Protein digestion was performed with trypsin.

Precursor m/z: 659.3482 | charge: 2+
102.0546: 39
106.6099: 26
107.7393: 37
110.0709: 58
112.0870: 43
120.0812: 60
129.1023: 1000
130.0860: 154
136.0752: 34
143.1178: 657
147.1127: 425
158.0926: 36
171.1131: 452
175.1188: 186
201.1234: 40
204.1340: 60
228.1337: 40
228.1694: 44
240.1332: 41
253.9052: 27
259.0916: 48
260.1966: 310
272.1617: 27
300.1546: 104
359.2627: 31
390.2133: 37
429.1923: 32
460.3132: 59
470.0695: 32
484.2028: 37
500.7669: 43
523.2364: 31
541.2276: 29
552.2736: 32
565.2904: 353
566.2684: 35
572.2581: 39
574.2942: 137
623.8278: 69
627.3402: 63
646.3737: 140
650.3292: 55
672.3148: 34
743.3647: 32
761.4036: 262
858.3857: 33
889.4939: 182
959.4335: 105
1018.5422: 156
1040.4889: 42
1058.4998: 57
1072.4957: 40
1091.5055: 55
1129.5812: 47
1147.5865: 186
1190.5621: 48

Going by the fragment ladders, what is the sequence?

In neutral form, the 2+ precursor at m/z 659.3482 has a mass of 1316.682 Da.

Series: y; read from: C-terminus; start: water plus a proton (19.018):
y1 147.1127: +128.0949 = K
y2 260.1966: +113.0839 = L/I
y3 359.2627: +99.0661 = V
y4 460.3132: +101.0505 = T
y? 646.3737: +186.0605 = a mass that would fit W, or A + D, or E + G
y? 761.4036: +115.0299 = D
y? 889.4939: +128.0903 = K
y? 1018.5422: +129.0483 = E
y? 1147.5865: +129.0443 = E
End of the y ladder to MH+: 170.10 = a mass that would fit A + V, or G + L/I

Series: b; read from: N-terminus; start: a proton (1.007):
b2 171.1131: +170.1058 = a mass that would fit A + V, or G + L/I
b3 300.1546: +129.0415 = E
b4 429.1923: +129.0377 = E
b6 672.3148: +243.1225 = a mass that would fit D + K, or R + S
b? 858.3857: +186.0709 = a mass that would fit W, or A + D, or E + G
b? 959.4335: +101.0478 = T
b? 1058.4998: +99.0663 = V
From the last b ion to the whole peptide (MH+ - H2O): 241.18 = a mass that would fit K + L/I

What the steps support is [170.1058 Da]EEKD[186.0709 Da]TVLK; they leave the rest open. L = Leu or Ile.

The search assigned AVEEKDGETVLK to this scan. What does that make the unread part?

Gap 170.1058 -> AV (170.106)
Gap 186.0709 -> GE (186.064)
Calculated mass 1316.682 Da; observed 1316.682 Da.

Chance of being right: 99%
Identified fragments:
y1-H2O 129.1023
a2 143.1178
b2 171.1131
y1 147.1127
y10-H2O^2 565.2904
y2 260.1966
y7 761.4036
y10 1147.5865
y8 889.4939
y9 1018.5422
y1-NH3 130.0860
y6 646.3737
y10^2 574.2942
b9 959.4335
b3 300.1546
y11^2 623.8278
y4 460.3132
b10 1058.4998
int(EE) 259.0916
y10-H2O 1129.5812
y9-H2O^2 500.7669
b10-H2O 1040.4889
int(TV) 201.1234
immonium E 102.0546
b6 672.3148
b8 858.3857
b4 429.1923
y3 359.2627
a3 272.1617